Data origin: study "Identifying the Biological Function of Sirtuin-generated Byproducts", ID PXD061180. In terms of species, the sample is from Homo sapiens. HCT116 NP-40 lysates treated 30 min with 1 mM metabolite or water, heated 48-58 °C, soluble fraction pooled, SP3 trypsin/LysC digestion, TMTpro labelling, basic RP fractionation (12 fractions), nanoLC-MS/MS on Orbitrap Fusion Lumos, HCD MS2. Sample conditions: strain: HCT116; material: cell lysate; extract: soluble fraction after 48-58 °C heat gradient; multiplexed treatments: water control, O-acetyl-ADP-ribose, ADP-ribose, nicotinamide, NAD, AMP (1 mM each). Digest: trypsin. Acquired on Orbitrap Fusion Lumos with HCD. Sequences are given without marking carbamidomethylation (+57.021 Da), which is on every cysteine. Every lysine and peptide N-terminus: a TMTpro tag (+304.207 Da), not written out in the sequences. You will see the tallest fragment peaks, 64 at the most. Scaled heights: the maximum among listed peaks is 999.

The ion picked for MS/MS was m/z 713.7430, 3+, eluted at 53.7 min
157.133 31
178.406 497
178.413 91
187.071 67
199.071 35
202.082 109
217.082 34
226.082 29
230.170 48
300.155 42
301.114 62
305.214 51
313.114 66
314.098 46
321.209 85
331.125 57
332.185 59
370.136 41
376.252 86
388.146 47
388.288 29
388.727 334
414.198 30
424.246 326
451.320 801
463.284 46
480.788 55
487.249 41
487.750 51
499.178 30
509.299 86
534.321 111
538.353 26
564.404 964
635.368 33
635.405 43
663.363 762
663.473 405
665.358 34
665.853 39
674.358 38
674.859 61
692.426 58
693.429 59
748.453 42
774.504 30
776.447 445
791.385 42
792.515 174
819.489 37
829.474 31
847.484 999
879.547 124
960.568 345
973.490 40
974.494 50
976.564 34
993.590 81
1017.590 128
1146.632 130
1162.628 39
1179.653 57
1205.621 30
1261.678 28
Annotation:
451.320,y1+ +K
564.404,y2+ +L
663.473,y3+ +V
792.515,y4+ +E
879.547,y5+ +S
993.590,y6+ +N
1179.653,y8+ +GE
376.252,b1+ +A
463.284,b2+ +S
534.321,b3+ +A
663.363,b4+ +E
776.447,b5+ +L
847.484,b6+ +A
960.568,b7+ +L
1017.590,b8+ +G
1146.632,b9+ +E
774.504,y4-H2O+
976.564,y6-NH3+
1162.628,y8-NH3+
829.474,b6-H2O+
635.368,a4+
748.453,a5+
819.489,a6+
187.071,int. GE
199.071,int. SE-H2O
202.082,int. NS
217.082,int. SE
300.155,int. LGE
301.114,int. GEN
313.114,int. ENS-H2O
331.125,int. ENS
388.146,int. GENS
414.198,int. LGEN
305.214,whole tag
Proposed peptides: {"ASAELALGENSEVLK": 0.99}
Modified residues: only the fixed ones
Molecular formula: C81[13C]14H161N19[15N]4O31
Calculated mass: 2138.2080 Da
Precursor error: -0.4 ppm
Bonds covered: 14 of 14
Source protein: Aspartate aminotransferase, mitochondrial (GOT2, P00505)
Precursor neutral mass: 2138.207 Da
Order not shown by the fragments: none